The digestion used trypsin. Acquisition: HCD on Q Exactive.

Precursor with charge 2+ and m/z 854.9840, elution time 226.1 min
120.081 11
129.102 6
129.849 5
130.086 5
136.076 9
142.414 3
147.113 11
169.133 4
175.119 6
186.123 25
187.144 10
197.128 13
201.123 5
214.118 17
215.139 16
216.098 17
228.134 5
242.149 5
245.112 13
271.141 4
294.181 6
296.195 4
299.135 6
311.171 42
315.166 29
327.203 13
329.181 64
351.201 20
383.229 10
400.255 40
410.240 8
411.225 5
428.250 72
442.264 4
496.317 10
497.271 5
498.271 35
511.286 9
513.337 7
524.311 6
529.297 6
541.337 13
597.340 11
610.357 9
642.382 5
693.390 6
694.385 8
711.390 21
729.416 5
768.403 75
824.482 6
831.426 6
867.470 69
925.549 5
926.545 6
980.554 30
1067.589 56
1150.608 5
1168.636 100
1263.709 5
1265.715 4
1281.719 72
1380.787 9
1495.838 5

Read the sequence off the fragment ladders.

The precursor's neutral mass is 1707.953 Da, given m/z 854.9840 and charge 2+.

Beginning at water plus a proton (19.018), read the y ions from the C-terminus:
y1 147.113: +128.095 = K
y2 294.181: +147.068 = F
y3 351.201: +57.020 = G
y4 498.271: +147.070 = F
y5 597.340: +99.069 = V
y7 768.403: +171.063 = a gap consistent with G + N
y8 867.470: +99.067 = V
y9 980.554: +113.084 = L/I
y10 1067.589: +87.035 = S
y11 1168.636: +101.047 = T
y12 1281.719: +113.083 = L/I
y13 1380.787: +99.068 = V
Step from the final y ion to the whole peptide (MH+): 328.17 = a stretch that the mass alone does not identify

With a proton (1.007) as the starting point, the b ladder from the N-terminus reads:
b2 215.139: +214.132 = a gap consistent with L/I + T
b3 329.181: +114.042 = N
b4 428.250: +99.069 = V
b5 541.337: +113.087 = L/I
b6 642.382: +101.045 = T
b7 729.416: +87.034 = S

Reading, N- to C-terminus: [214.132 Da]NVLTSLV[171.063 Da]VFGFK (unresolved stretches are given as masses). Leu and Ile weigh the same, so both are written L.

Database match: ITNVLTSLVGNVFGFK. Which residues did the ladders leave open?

The gap of 214.132 is IT, calculated 214.132.
The gap of 171.063 is GN, calculated 171.064.
Whole peptide: calculated 1707.956 Da, measured 1707.953.

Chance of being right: 99%
Peak annotations:
120.081 → immonium F
129.102 → y1-H2O
130.086 → y1-NH3
147.113 → y1
186.123 → NV-CO internal
187.144 → a2
197.128 → b2-H2O
201.123 → SL internal
214.118 → NV internal
215.139 → b2
216.098 → TN internal
271.141 → VGN internal
294.181 → y2
311.171 → b3-H2O
315.166 → TNV internal
327.203 → NVL internal
329.181 → b3
351.201 → y3
400.255 → a4
410.240 → b4-H2O
411.225 → b4-NH3
428.250 → b4
498.271 → y4
513.337 → a5
524.311 → b5-NH3
541.337 → b5
597.340 → y5
642.382 → b6
729.416 → b7
768.403 → y7
824.482 → b8-H2O
867.470 → y8
980.554 → y9
1067.589 → y10
1168.636 → y11
1263.709 → y12-H2O
1281.719 → y12
1380.787 → y13